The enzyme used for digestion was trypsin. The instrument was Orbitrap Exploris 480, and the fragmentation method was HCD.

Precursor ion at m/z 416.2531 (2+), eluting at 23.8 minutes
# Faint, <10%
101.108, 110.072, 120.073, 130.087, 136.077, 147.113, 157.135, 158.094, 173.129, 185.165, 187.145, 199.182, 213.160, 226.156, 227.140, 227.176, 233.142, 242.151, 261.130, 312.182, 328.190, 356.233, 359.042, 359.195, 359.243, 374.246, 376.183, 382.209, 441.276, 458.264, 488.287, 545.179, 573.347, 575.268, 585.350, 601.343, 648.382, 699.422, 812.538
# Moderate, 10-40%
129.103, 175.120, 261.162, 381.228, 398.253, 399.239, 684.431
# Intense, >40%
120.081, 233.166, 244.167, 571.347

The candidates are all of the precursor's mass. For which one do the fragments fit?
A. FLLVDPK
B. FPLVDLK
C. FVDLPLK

Choice A (FLLVDPK). For the b and y ions, the match counts are 8 for A, 2 for B and 3 for C.

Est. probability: 0.99
Peak annotations: 147.113 -> y1; 244.167 -> y2; 359.195 -> y3; 458.264 -> y4; 571.347 -> y5; 684.431 -> y6; 261.162 -> b2; 374.246 -> b3; 129.103 -> y1-H2O; 130.087 -> y1-NH3; 226.156 -> y2-H2O; 227.140 -> y2-NH3; 356.233 -> b3-H2O; 233.166 -> a2; 185.165 -> internal LV-CO; 199.182 -> internal LL-CO; 213.160 -> internal LV; 227.176 -> internal LL; 328.190 -> internal LVD; 441.276 -> internal LLVD; 101.108 -> immonium K; 120.081 -> immonium F